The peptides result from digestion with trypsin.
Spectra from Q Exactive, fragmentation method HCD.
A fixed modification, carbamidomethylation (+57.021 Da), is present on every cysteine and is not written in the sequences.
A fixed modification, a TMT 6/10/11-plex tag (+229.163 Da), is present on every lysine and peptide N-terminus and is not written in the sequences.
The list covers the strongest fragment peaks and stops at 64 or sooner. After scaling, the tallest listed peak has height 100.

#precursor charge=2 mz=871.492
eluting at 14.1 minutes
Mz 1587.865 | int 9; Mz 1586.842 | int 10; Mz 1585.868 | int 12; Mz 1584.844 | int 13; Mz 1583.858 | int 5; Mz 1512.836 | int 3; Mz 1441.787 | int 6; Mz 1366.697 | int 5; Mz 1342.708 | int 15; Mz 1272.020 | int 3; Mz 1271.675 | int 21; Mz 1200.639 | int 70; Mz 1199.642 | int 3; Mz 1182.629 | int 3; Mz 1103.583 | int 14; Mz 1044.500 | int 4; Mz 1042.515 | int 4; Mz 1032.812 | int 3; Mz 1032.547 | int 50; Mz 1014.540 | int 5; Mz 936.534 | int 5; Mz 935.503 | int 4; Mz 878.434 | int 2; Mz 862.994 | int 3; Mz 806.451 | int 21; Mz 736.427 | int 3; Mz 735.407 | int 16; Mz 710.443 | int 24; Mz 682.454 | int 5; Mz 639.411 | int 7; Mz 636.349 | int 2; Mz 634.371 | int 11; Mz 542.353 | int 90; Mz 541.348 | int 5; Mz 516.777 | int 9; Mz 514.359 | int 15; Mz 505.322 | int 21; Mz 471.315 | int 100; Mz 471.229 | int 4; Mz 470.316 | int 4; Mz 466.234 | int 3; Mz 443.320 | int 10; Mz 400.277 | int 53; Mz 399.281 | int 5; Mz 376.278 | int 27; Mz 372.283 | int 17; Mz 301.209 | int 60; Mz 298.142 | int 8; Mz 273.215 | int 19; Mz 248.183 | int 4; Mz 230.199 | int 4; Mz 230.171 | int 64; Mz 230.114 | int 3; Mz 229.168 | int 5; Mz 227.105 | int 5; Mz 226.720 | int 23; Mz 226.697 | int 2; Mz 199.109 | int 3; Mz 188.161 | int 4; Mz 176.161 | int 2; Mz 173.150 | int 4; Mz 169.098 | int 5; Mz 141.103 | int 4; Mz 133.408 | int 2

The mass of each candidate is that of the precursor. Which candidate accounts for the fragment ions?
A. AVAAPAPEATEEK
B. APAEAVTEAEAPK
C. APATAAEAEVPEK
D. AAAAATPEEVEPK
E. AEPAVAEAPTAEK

Best fit: A
The counts of b and y ions that match are 20 for A, 4 for B, 5 for C, 4 for D and 5 for E.

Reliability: 90%
Peak annotations: 376.28 -> y1; 505.32 -> y2; 634.37 -> y3; 735.41 -> y4; 806.45 -> y5; 935.50 -> y6; 1032.55 -> y7; 516.78 -> y7++; 1103.58 -> y8; 1200.64 -> y9; 1271.68 -> y10; 1342.71 -> y11; 1441.79 -> y12; 301.21 -> b1; 400.28 -> b2; 471.32 -> b3; 542.35 -> b4; 639.41 -> b5; 710.44 -> b6; 936.53 -> b8; 1014.54 -> y7-H2O; 1182.63 -> y9-H2O; 273.22 -> a1; 372.28 -> a2; 443.32 -> a3; 514.36 -> a4; 682.45 -> a6; 141.10 -> internal AP-CO; 169.10 -> internal AP; 199.11 -> internal PE-CO; 227.11 -> internal PE; 298.14 -> internal APE; 466.23 -> internal PAPEA; 230.17 -> whole tag